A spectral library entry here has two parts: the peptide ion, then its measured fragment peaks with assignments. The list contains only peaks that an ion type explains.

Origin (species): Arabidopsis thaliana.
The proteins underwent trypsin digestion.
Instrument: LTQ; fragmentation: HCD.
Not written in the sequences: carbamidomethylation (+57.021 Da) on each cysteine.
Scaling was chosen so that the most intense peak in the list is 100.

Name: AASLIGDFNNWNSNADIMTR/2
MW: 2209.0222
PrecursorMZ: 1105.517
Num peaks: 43
115.09 5 a2
120.08 7 F immonium
143.08 14 b2
173.13 10 SL-CO internal
175.12 30 y1
199.18 6 LI-CO internal
201.12 11 SL internal
212.10 38 b3-H2O
227.17 5 LI internal
230.11 59 b3
254.15 12 ASL-H2O internal
272.16 8 ASL internal
276.17 37 y2
286.14 7 IGD internal
296.20 5 SLI-H2O internal
314.21 7 SLI internal
315.20 37 a4
325.19 100 b4-H2O
343.20 82 b4
385.24 14 ASLI internal
407.21 70 y3
428.29 19 a5
438.27 10 b5-H2O
456.28 19 b5
520.29 51 y4
610.32 6 b7-H2O
628.33 7 b7
635.32 23 y5
706.35 20 y6
757.38 5 b8-H2O
820.40 18 y7
907.43 37 y8
1004.45 9 y9-NH3
1021.47 53 y9
1207.55 29 y10
1321.59 25 y11
1418.60 5 y12-NH3
1435.64 27 y12
1582.70 15 y13
1697.74 9 y14
1737.73 10 y15-NH3
1754.76 46 y15
1867.85 7 y16
Certainty: 0.99

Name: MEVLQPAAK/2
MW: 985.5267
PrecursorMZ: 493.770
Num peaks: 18
101.07 12 Q immonium
104.05 48 M immonium
129.10 44 y1-H2O
130.09 18 y1-NH3
147.11 41 y1
200.14 23 y2-H2O
201.12 15 y2-NH3
218.15 11 y2
233.10 75 a2
240.13 14 PAA internal
261.09 72 b2
360.16 15 b3
386.24 100 y4
497.27 17 y5-NH3
514.29 9 y5
627.38 24 y6
726.45 44 y7
855.49 20 y8
Certainty: 0.99

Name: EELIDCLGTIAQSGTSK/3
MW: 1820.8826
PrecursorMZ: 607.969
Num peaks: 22
102.06 13 a1
129.10 23 y1-H2O
147.11 16 y1
231.10 21 a2
234.14 21 y2
241.08 19 b2-H2O
259.09 34 b2
342.20 14 LID internal
354.17 27 b3-H2O
372.18 19 b3
389.15 24 IDC internal
392.21 16 y4
467.25 18 b4-H2O
479.25 42 y5
590.27 25 y6-NH3
660.32 16 y13-H2O 2+
678.34 100 y7
791.43 23 y8
892.48 12 y9
931.48 37 y10-H2O
949.49 31 y10
1044.57 12 y11-H2O
Certainty: 0.99